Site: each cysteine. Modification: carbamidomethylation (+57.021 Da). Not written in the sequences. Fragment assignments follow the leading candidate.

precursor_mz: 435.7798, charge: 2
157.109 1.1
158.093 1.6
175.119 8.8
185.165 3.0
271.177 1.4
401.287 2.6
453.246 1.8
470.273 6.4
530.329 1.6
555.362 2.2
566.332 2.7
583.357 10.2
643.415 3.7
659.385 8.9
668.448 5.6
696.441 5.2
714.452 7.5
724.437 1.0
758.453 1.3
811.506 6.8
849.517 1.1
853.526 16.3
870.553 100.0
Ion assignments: 175.119 is y1; 401.287 is y3; 530.329 is y4; 643.415 is y5; 714.452 is y6; 470.273 is b4; 583.357 is b5; 696.441 is b6; 157.109 is y1-H2O; 158.093 is y1-NH3; 271.177 is y2-NH3; 453.246 is b4-NH3; 566.332 is b5-NH3; 555.362 is a5; 668.448 is a6; 870.553 is parent
Call: RAIELIR, 90% or RALELLR, 5% or RALEILR, 5%
The sequence fits with Ile and with Leu.
Elemental formula: C38H71N13O10 | Theoretical neutral mass: 869.5447 Da | Explained intensity: 81% | Order not shown by the fragments: none

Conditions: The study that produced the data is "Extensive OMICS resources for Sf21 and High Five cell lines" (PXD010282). Organisms in this study: Spodoptera frugiperda and Trichoplusia ni. Recorded for this sample: strain: High Five; material: cells; extract: tryptic peptides, high pH reversed-phase prefractionated; method: MaxQuant Andromeda peak list, HCD FTMS. Proteolysis: trypsin. Fragment m/z values are singly charged equivalents where a charge could be assigned, and as recorded otherwise.